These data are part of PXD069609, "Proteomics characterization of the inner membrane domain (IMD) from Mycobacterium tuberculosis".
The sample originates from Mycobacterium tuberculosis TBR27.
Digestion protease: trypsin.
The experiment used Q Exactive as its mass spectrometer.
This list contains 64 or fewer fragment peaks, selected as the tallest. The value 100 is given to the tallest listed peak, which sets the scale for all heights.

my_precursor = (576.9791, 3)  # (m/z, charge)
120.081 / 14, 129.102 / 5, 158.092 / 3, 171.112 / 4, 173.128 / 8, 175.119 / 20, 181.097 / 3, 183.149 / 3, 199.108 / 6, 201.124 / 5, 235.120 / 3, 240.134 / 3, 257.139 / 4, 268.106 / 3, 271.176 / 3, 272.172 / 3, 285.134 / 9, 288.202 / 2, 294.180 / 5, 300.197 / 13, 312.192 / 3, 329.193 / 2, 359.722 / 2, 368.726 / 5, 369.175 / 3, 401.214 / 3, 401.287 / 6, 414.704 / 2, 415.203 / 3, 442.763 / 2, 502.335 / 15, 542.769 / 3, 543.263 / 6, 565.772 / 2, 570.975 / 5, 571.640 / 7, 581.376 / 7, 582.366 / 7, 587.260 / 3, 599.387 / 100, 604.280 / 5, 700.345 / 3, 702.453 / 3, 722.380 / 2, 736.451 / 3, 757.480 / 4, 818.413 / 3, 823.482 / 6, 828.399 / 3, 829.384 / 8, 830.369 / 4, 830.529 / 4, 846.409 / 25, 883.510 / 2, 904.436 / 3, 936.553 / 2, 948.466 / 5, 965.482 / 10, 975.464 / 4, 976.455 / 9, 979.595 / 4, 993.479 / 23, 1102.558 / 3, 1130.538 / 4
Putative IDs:
1. QGFRDIEFHPTILR, 99%
Chemical formula: C79H121N23O21
Monoisotopic mass: 1727.9107 Da
Precursor error: +2.7 ppm
Intensity explained: 78%
Bond coverage: 8 of 13
Protein: Putative L-lactate dehydrogenase (lldD, P9WND5)
Protein positions: 71-84
Species: Mycobacterium tuberculosis
Precursor neutral mass: 1727.915 Da
Residues whose order the peaks leave open: Q1-D5, I6-E7
Matched peaks: 599.387 [y5]; 846.409 [b7]; 993.479 [b8]; 175.119 [y1]; 502.335 [y4]; 120.081 [immonium F]; 300.197 [y5^2]; 965.482 [a8]; 976.455 [b8-NH3]; 285.134 [FH internal]; 829.384 [b7-NH3]; 581.376 [y5-H2O]; 582.366 [y5-NH3]; 401.287 [y3]; 199.108 [PT internal]; 604.280 [b5]; 570.975 [prec-H2O^3]; 368.726 [y6^2]; 294.180 [PTI-H2O internal]; 257.139 [FH-CO internal]; 975.464 [b8-H2O]; 1130.538 [b9]; 171.112 [PT-CO internal]; 587.260 [b5-NH3]; 818.413 [a7]; 312.192 [PTI internal]; 736.451 [y6]; 700.345 [b6-NH3]; 271.176 [y2-NH3]; 828.399 [b7-H2O]; 158.092 [a2]; 181.097 [PT-H2O internal]; 235.120 [HP internal]; 883.510 [y7]; 565.772 [b9^2]; 359.722 [y6-H2O^2]; 288.202 [y2]; 414.704 [b7-H2O^2]